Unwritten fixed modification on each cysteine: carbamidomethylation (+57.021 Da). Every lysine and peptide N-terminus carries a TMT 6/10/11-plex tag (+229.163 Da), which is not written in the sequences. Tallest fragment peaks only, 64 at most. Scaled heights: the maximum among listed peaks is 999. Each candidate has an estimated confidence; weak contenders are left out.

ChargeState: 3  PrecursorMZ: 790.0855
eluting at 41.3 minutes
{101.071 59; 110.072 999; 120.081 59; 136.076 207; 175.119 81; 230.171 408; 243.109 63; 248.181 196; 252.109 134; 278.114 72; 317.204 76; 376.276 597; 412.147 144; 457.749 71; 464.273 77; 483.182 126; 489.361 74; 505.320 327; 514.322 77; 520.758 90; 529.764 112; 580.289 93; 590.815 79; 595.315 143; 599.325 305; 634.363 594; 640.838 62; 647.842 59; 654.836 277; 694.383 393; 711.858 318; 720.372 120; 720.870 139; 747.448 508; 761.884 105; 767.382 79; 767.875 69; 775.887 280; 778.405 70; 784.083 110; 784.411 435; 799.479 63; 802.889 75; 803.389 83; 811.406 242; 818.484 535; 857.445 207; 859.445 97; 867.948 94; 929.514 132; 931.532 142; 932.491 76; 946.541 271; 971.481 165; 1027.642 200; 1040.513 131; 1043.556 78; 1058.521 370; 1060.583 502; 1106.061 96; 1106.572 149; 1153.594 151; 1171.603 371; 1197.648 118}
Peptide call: SFMVYNSLHNQAIEEK (confidence 0.99)
Elemental formula: C100[13C]8H168N24[15N]2O31S
Calculated mass: 2367.2299 Da
Precursor mass error: +2.0 ppm
Intensity explained: 80%
Bonds covered: 15 of 15
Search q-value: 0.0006
Protein match: N(4)-(Beta-N-acetylglucosaminyl)-L-asparaginase (Aga, P30919)
Location: 326-341
Protein's organism: Rattus norvegicus
What each peak is:
- immonium Q, 101.071
- immonium H, 110.072
- immonium F, 120.081
- immonium Y, 136.076
- tag ion, 230.171
- internal NQ, 243.109
- internal HN, 252.109
- internal YN, 278.114
- b1, 317.204
- y1, 376.276
- b2, 464.273
- y2, 505.320
- y8-17^2, 590.815
- b3, 595.315
- y8^2, 599.325
- y3, 634.363
- b9^2, 654.836
- b4, 694.383
- b10^2, 711.858
- y4, 747.448
- b11^2, 775.887
- p-18^3, 784.083
- p-17^3, 784.411
- b12-17^2, 802.889
- b12-17^2+i, 803.389
- b12^2, 811.406
- y5, 818.484
- b5, 857.445
- b13^2, 867.948
- y6-17, 929.514
- y6, 946.541
- b6, 971.481
- b7-18, 1040.513
- y7-17, 1043.556
- b7, 1058.521
- y7, 1060.583
- b8-18, 1153.594
- b8, 1171.603
- y8, 1197.648

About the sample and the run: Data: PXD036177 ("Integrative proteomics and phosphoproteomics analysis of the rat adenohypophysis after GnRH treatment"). The analysed material came from Rattus norvegicus. Experimental condition: material: adenohypophysis; multiplexed conditions: negative control and GnRH (gonadorelin) treated. The peptides come from proteins digested with trypsin. The fragmentation method was HCD, and the measurements were made on Q Exactive HF.